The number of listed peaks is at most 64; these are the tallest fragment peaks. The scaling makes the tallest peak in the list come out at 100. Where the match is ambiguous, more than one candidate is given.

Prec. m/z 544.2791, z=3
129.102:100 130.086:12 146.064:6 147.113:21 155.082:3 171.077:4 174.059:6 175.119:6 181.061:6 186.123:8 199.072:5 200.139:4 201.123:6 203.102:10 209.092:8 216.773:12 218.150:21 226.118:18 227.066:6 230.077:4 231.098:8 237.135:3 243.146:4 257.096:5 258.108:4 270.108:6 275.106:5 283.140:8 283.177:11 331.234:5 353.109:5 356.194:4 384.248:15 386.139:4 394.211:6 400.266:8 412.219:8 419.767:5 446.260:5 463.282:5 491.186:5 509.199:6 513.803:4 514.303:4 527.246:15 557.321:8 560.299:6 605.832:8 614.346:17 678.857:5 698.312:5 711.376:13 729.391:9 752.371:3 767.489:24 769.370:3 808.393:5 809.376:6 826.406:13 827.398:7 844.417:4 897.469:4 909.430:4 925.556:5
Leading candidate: (+42.01)-MTENSTSAPAAKPKR, 99%
Chemical formula: C67H115N21O24S
Peak annotations:
y7+ 767.489
y12++ 614.346
y7++ 384.248
y14++ 729.391
y12-NH3++ 605.832
y11++ 557.321
y3+ 400.266
a1+ 146.064
y1+ 175.119
b1+ 174.059
b2+ 275.106
y8++ 419.767
b2-H2O+ 257.096
y9+ 925.556
y9++ 463.282
b3-H2O+ 386.139
y10++ iso1 514.303
y10++ 513.803

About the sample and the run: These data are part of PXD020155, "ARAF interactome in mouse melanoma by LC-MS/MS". Sample from Mus musculus. Sample details: strain: NRAS-mutated mouse melanoma cells; material: cultured melanoma cells; medium: HAM F-12 with 10% fetal bovine serum; extract: anti-ARAF immunoprecipitation, on-bead tryptic digest. Digestion was done with trypsin. Fragment spectra were generated by HCD and measured on Q Exactive HF-X.